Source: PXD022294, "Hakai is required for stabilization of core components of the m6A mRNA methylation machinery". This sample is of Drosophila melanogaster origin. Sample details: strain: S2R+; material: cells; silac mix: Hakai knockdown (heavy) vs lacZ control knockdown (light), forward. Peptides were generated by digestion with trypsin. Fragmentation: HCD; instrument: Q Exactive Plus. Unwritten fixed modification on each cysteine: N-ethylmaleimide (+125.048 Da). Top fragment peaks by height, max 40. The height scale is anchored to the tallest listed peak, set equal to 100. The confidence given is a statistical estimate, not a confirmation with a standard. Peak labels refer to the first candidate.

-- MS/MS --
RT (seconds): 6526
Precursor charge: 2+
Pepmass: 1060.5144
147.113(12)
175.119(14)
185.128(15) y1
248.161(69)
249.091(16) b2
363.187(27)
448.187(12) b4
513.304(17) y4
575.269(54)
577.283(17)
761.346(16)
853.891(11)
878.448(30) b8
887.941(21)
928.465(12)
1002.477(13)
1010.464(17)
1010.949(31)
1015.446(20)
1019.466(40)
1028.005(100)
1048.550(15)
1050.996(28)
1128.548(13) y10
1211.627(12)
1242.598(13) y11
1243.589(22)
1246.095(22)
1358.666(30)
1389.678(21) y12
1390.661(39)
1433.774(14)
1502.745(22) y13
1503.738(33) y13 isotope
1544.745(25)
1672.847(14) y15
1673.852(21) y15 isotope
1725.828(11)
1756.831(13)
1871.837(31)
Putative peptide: M[+15.9949]TQAGILFNGQDSEVLNTR[+10.0083] (favoured, 80%)
Measured neutral mass: 2119.014 Da
Probable co-eluting peptide: GLLEVDEGREIM[+15.9949]WPDDTK (2+), giving y1 = 147.11, y2 = 248.16, y3 = 363.19, y5 = 575.27, y6 = 761.35, b11 = 1211.63, b12 = 1358.67, b13 = 1544.75, b15 = 1756.83